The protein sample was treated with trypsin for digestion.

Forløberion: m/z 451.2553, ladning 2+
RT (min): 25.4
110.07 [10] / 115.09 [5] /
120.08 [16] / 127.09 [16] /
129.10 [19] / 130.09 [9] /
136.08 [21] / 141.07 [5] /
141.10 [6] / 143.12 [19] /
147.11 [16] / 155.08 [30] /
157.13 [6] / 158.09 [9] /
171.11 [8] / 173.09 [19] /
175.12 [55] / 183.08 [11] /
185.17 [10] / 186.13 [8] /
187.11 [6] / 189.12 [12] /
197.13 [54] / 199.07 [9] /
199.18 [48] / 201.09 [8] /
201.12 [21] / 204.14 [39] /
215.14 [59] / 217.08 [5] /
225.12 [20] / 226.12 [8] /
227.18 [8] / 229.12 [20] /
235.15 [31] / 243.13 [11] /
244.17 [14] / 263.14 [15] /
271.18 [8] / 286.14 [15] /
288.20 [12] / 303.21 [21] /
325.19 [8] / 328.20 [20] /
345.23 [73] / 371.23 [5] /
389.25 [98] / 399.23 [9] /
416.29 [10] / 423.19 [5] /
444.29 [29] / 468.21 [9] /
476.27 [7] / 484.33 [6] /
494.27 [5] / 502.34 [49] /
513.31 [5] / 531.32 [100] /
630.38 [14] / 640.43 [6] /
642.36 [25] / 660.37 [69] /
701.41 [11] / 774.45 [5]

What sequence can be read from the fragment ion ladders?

The precursor at m/z 451.2553, charge 2+, has a neutral mass of 900.496 Da.

y ions in order from the C-terminus, measured from water plus a proton (19.018):
y1 147.11: +128.09 = K
y2 204.14: +57.03 = G
y3 303.21: +99.07 = V
y4 416.29: +113.08 = L/I
y5 531.32: +115.03 = D
y6 630.38: +99.06 = V
y7 701.41: +71.03 = A
The last y ion falls 200.09 short of MH+, which corresponds to a gap consistent with A + E

Sequence with mass gaps: <gap 200.09>AVDLVGK. Mass does not tell L from I, so L stands for either.

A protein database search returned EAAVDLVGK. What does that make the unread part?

200.09 = EA (calculated 200.080)
Total: 900.492 Da calculated, 900.496 Da from the precursor.

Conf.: secure
Interpreted peaks:
- y1-H2O+, 129.10
- y1-NH3+, 130.09
- y1+, 147.11
- a2+, 173.09
- b2-H2O+, 183.08
- y2-H2O+, 186.13
- y2-NH3+, 187.11
- b2+, 201.09
- y2+, 204.14
- int AVD, 286.14
- y3+, 303.21
- int AVDL, 399.23
- y4+, 416.29
- b5-H2O+, 468.21
- y5+, 531.32
- y6+, 630.38
- y7+, 701.41